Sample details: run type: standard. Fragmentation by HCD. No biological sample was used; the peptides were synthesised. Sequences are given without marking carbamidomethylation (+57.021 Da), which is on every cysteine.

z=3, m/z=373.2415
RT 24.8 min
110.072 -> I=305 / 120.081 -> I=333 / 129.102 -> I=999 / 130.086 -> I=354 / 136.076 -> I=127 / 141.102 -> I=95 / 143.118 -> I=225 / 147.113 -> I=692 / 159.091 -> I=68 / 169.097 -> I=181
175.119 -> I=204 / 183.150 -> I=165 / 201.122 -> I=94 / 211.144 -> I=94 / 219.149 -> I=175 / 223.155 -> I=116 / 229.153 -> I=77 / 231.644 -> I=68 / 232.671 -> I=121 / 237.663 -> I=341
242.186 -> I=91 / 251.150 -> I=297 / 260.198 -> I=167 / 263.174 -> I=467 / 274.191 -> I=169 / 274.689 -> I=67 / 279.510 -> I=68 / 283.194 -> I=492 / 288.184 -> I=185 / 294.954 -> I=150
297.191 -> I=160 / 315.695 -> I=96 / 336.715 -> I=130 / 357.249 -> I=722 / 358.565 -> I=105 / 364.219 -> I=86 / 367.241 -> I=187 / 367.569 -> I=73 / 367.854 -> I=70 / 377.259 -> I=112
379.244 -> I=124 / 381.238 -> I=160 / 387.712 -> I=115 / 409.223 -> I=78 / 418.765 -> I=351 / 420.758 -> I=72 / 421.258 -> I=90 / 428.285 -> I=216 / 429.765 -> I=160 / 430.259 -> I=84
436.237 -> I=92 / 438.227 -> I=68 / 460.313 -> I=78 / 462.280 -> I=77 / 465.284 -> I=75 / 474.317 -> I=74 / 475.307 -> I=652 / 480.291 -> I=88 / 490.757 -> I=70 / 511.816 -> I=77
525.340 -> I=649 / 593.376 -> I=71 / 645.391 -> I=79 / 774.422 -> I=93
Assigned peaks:
- immonium H, 110.07
- y1-H2O+, 129.10
- y1-NH3+, 130.09
- PA-CO internal, 141.10
- y1+, 147.11
- PA internal, 169.10
- PL-CO internal, 183.15
- PL internal, 211.14
- a2+, 223.16
- b4-H2O++, 237.66
- y2-H2O+, 242.19
- b2+, 251.15
- y2+, 260.20
- y5++, 263.17
- b5-H2O++, 288.18
- b5++, 297.19
- b6-H2O++, 336.72
- y3+, 357.25
- prec-H2O+++, 367.24
- prec-NH3+++, 367.57
- b3+, 379.24
- b7++, 381.24
- b8-H2O++, 420.76
- y4+, 428.29
- b8++, 429.77
- b4-H2O+, 474.32
- b4-NH3+, 475.31
- y5+, 525.34
- b5+, 593.38
Proposed peptide: HLKLTPAPLK 0.99
PTMs: none; Formula: C53H92N14O12; Precursor mass error: +0.7 ppm